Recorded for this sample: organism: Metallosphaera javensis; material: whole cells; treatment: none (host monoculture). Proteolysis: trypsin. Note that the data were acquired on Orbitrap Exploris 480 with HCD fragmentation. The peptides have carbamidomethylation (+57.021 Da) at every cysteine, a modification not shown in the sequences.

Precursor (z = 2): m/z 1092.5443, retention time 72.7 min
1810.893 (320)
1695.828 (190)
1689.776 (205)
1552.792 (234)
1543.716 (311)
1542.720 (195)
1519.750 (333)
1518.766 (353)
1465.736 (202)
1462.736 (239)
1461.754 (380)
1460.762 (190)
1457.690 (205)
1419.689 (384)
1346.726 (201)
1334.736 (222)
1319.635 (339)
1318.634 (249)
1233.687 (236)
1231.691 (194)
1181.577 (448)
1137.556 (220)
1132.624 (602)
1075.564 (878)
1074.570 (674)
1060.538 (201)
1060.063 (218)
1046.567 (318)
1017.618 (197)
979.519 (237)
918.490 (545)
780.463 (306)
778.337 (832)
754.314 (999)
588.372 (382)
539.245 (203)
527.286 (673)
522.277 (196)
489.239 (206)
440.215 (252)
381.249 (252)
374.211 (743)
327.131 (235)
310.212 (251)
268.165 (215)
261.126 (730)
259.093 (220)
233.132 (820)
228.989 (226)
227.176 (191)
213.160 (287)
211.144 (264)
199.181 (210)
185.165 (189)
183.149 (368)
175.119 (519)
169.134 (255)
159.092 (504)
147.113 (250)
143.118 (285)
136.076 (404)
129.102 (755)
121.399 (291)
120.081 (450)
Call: M(ox)LIDSFN(deam)DVTITNDGATIVK, 0.85; else M(ox)LIDSFNDVTITNDGATIVK picked at isotope +1, 0.10
Mods: oxidation on M1 and deamidation on N7 | Calculated monoisotopic mass: 2183.0668 Da | Precursor error: +3.3 ppm | Matched intensity: 30% | Precursor neutral mass: 2183.074 Da | Stretches of unproven order: M1-L2, S5-F6, T10-I11, T12-D14, G15-V19
Ion assignments, taking the likeliest candidate:
y1	147.113
y6	588.372
y9	918.490
y11	1132.624
y12	1231.691
y13	1346.726
y14	1461.754
b2	261.126
b3	374.211
b4	489.239
y1-H2O	129.102
b3-CH4SO	310.212
a2	233.132
precursor-CH4SO²⁺	1060.538
F immonium	120.081